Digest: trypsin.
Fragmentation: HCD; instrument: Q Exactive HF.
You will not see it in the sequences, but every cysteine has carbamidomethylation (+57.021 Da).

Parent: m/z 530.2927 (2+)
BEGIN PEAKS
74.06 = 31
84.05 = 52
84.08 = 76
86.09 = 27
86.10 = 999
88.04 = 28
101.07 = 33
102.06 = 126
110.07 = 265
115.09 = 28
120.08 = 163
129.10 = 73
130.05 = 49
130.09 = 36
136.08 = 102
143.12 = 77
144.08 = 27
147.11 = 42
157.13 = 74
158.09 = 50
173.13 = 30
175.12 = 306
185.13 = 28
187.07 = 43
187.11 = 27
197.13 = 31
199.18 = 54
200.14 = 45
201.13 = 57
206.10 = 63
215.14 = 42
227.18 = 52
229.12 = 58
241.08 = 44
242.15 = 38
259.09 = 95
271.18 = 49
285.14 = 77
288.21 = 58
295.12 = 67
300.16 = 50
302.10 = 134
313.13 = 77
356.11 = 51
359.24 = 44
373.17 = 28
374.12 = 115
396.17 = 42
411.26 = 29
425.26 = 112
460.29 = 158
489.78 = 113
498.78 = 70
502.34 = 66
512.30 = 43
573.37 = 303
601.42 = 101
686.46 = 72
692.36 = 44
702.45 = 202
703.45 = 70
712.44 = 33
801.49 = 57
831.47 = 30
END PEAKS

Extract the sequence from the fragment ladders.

Precursor neutral mass is 1058.571 Da (m/z 530.2927, charge state 2+).

The y series goes from the C-terminus, and its starting value is water plus a proton (19.018):
y1 175.12: +156.10 = R
y2 288.21: +113.09 = L/I
y3 359.24: +71.03 = A
y4 460.29: +101.05 = T
y5 573.37: +113.08 = L/I
y6 686.46: +113.09 = L/I
y7 801.49: +115.03 = D
What remains between the final y ion and the whole peptide (MH+)? 258.09 = possibly E + E

b series, N-terminal end first, starting from the mass of a proton (1.007):
b1 130.05: +129.04 = possibly E
b2 259.09: +129.04 = E
b3 374.12: +115.03 = D

Putting the steps together: [129.04 Da]EDLLTALR. This is not a full sequence. Any L could be I.

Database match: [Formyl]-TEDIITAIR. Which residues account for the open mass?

- [Formyl]-T: calculated 129.043, observed 129.04
Whole peptide: calculated 1058.561 Da, measured 1058.571.

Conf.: 85%
Peak labels:
ion	m/z
T immonium	74.06
E-18 immonium	84.05
L/I immonium	86.10
D immonium	88.04
a1	102.06
b1	130.05
internal AI-28	157.13
y1-17	158.09
y1	175.12
internal AI	185.13
internal IT-18	197.13
internal II-28	199.18
internal DI-28	201.13
internal IT	215.14
internal II	227.18
internal DI	229.12
b2-18	241.08
b2	259.09
y2-17	271.18
y2	288.21
b3-18	356.11
y3	359.24
b3	374.12
y4	460.29
y5	573.37
y6	686.46
y7	801.49